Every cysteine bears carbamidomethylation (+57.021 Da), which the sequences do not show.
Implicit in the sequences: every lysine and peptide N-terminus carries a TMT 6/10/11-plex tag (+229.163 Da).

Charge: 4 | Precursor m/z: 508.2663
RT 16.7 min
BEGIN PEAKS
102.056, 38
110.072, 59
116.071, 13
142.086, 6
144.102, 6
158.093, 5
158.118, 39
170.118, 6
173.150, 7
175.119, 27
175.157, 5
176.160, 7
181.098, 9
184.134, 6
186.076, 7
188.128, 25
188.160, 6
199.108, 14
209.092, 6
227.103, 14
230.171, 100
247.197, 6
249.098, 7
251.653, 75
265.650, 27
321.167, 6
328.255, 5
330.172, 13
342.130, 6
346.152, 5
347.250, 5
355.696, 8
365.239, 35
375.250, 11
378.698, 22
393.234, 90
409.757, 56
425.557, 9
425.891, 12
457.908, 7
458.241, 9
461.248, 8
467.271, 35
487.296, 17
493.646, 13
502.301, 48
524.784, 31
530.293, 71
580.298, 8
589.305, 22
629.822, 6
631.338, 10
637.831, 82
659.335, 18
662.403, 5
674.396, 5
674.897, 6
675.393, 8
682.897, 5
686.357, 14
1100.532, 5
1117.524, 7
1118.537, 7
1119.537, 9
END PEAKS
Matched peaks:
175.119,y1 +R
461.248,y4 +ASQ
409.757,y5++ +K
467.271,y6++ +D
524.784,y7++ +D
589.305,y8++ +E
637.831,y9++ +P
425.557,y9+++
686.357,y10++ +P
457.908,y10+++
393.234,b1 +Y
530.293,b2 +H
265.650,b2++
659.335,b3 +E
330.172,b3++
378.698,b4++ +P
158.093,y1-NH3
580.298,y8-H2O++
321.167,b3-H2O++
365.239,a1
502.301,a2
631.338,a3
199.108,int EP-CO
209.092,int EP-H2O
227.103,int EP
342.130,int PED
102.056,Imm-E
110.072,Imm-H
230.171,intact tag
425.891,y9+++ isotope
458.241,y10+++ isotope
Sequences that fit:
  YHEPPEDDKASQR | very high
Modified residues: only the fixed ones; Calculated mass: 2029.0271 Da; Mass error: +4.4 ppm; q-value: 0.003; From protein: Calsequestrin-1 (Casq1, O09165); Residues: 71-83; Taxon: Mus musculus; Measured neutral mass: 2029.036 Da; Specificity: one end was not made by the enzyme

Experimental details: The sample was prepared from Mus musculus. The sample: strain: C57BL/6 background; material: tibialis anterior muscle; health: mixed: healthy and Duchenne muscular dystrophy models; time: 16 weeks of age; multiplexed genotypes: wild type, mdx, mdx52 (3 mice each); fraction: IEF fraction 71. Proteolytic enzyme: trypsin. Spectra from Q Exactive, fragmentation method HCD.